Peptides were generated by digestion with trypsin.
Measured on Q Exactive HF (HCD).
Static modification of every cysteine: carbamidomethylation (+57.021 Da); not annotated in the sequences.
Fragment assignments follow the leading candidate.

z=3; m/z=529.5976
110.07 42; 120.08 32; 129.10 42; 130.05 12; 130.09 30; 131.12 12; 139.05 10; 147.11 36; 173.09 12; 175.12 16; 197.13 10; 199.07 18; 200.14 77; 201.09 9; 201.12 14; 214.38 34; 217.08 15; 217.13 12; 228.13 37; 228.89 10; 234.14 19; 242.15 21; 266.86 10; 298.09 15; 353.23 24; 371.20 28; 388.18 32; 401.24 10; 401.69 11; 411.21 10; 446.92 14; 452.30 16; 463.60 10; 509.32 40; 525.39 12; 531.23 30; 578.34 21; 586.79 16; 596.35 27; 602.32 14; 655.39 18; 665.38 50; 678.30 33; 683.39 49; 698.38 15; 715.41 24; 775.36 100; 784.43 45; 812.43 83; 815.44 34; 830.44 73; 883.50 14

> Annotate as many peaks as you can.
147.11 is y1 | 234.14 is y2 | 371.20 is y3 | 531.23 is y4 | 678.30 is y5 | 775.36 is y6 | 388.18 is y6++ | 353.23 is b3 | 452.30 is b4 | 509.32 is b5 | 596.35 is b6 | 683.39 is b7 | 812.43 is b8 | 129.10 is y1-H2O | 130.09 is y1-NH3 | 578.34 is b6-H2O | 665.38 is b7-H2O | 784.43 is a8 | 197.13 is internal-PV | 199.07 is internal-SE-H2O | 217.08 is internal-SE | 298.09 is internal-CH | 110.07 is immonium H | 120.08 is immonium F

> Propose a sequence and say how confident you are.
{"RPVVGSSEPFCHSK": "99%"}

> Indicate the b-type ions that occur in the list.
b3, b4, b5, b6, b7 and b8.

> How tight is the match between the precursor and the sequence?
The error is +2.4 ppm relative to the theoretical m/z of 529.5963.

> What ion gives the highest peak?
m/z: 775.36 | Ion: y6 | Description: the last 6 residues (PFCHSK), charge 1+

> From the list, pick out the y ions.
y1, y2, y3, y4, y5 and y6.